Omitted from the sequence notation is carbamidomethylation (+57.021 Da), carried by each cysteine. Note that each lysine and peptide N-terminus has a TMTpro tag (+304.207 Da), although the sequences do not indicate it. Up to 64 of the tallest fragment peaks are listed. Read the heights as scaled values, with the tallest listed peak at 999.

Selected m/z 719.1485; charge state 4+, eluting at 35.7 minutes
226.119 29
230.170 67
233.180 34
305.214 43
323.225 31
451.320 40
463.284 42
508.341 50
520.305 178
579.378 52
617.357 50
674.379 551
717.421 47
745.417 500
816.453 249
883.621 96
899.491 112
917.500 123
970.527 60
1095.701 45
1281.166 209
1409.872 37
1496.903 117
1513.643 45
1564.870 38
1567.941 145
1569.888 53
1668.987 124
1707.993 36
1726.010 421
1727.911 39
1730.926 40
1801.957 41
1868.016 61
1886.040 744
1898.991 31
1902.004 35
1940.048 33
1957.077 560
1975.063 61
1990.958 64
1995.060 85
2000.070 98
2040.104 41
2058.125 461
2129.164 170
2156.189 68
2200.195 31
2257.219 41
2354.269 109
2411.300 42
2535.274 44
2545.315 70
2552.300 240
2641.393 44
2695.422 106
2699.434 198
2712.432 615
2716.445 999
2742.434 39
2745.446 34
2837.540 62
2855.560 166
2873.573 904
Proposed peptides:
* GTGPGAATACGTASSARPDKK (confidence 0.99)
Molecular formula: C102[13C]21H208N30[15N]6O39S; Precursor mass error: +0.1 ppm; Share of listed intensity explained: 63%; Bonds covered: 16 of 20; Protein match: Microtubule crosslinking factor 2 (Mtcl2, A0A8I5ZZ05); Protein positions: 293-313; Organism: Rattus norvegicus; Measured neutral mass: 2872.565 Da
Peak assignments: 2873.573 [prec], 1886.040 [y12], 1957.077 [y13], 674.379 [b5], 745.417 [b6], 2058.125 [y14], 1726.010 [y11], 816.453 [b7], 520.305 [b3], 2129.164 [y15], 1567.941 [y9], 1668.987 [y10], 917.500 [b8], 1496.903 [y8], 899.491 [b8-H2O], 2354.269 [y18], 883.621 [y2], 1990.958 [b19], 1868.016 [y12-H2O], 970.527 [b9-H2O], 617.357 [b4], 717.421 [a6], 1095.701 [y4], 305.214 [whole tag], 463.284 [b2], 2411.300 [y19], 2257.219 [y17], 2040.104 [y14-H2O], 451.320 [y1], 1409.872 [y7], 1707.993 [y11-H2O], 1940.048 [y13-NH3], 2200.195 [y16], 226.119 [int(PGA)]

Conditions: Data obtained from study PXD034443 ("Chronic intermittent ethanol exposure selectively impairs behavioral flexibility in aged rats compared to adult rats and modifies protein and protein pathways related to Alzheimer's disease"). Origin (species): Rattus norvegicus. Conditions of this sample: material: hippocampus; time: young adult (8 weeks old at start); tmt mix: ethanol gavage and water gavage rats; fraction: 9. The protease here was trypsin. Data were collected on Q Exactive HF.